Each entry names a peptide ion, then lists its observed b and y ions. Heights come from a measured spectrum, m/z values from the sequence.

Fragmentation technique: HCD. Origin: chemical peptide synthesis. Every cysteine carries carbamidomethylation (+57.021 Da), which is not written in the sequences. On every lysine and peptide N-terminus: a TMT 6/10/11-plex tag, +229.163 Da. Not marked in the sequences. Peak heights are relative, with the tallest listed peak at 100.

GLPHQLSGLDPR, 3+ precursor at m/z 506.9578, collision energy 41
175.119 32 y1
272.172 100 y2
287.192 8 b1
317.697 16 b4^2
381.727 21 b5^2
400.276 58 b2
438.269 2 b6^2
497.328 13 b3
510.295 1 b8^2
634.387 20 b4
644.336 2 y6
757.420 1 y7
762.446 1 b5

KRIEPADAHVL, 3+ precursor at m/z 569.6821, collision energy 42
231.170 2 y2
372.268 1 b2^2
493.332 6 b4^2
577.377 2 b6^2
634.890 100 b7^2
670.409 24 b8^2
738.938 2 b9^2
1268.773 1 b7

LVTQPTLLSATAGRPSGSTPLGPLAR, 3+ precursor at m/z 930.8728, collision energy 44
175.119 50 y1
246.156 5 y2
343.254 100 b1
442.323 55 b2
456.293 9 y4
513.314 11 y5
543.370 36 b3
626.398 5 y6
671.429 54 b4
723.451 21 y7
824.499 5 y8
869.529 13 b6
911.531 5 y9
968.552 10 y10
982.613 5 b7
1055.584 6 y11
1060.595 4 y22^2
1095.698 3 b8
1124.624 3 y23^2
1152.637 32 y12
1175.148 2 y24^2